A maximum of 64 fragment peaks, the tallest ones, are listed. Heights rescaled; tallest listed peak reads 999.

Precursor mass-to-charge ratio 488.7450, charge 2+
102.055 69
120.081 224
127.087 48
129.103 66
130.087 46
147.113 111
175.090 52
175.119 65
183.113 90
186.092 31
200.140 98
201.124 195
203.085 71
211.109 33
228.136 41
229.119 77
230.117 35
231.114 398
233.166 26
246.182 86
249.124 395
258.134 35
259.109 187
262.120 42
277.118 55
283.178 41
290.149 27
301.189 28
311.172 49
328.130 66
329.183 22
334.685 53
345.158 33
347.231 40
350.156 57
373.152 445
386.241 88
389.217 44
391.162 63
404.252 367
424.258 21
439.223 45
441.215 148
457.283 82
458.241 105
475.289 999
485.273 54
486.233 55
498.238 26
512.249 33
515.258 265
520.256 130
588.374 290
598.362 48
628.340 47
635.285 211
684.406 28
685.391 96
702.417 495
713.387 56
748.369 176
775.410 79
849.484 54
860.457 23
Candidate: EVLDMVDR
ID confidence: very likely
PTMs: none
Molecular formula: C40H69N11O15S
Theoretical neutral mass: 975.4695 Da
From protein: Sigma-54 dependent transcriptional regulator/response regulator (DVU_3220, Q725H6)
Neutral mass: 975.475 Da
Marked peaks:
- a1, 102.055
- y1, 175.119
- a2, 201.124
- b2-H2O, 211.109
- b2, 229.119
- y2, 290.149
- y3, 389.217
- b4-H2O, 439.223
- y4, 520.256
- y5, 635.285
- y6, 748.369

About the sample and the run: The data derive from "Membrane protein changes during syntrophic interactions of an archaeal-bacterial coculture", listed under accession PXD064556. The study's record names Nitratidesulfovibrio vulgaris str. Hildenborough and Methanococcus maripaludis S2. Recorded for this sample: material: whole cells; medium: CCMA medium, anaerobic, 37 °C; time: stationary phase. Proteolytic enzyme: trypsin. The instrument was Orbitrap Exploris 480, and the fragmentation method was HCD.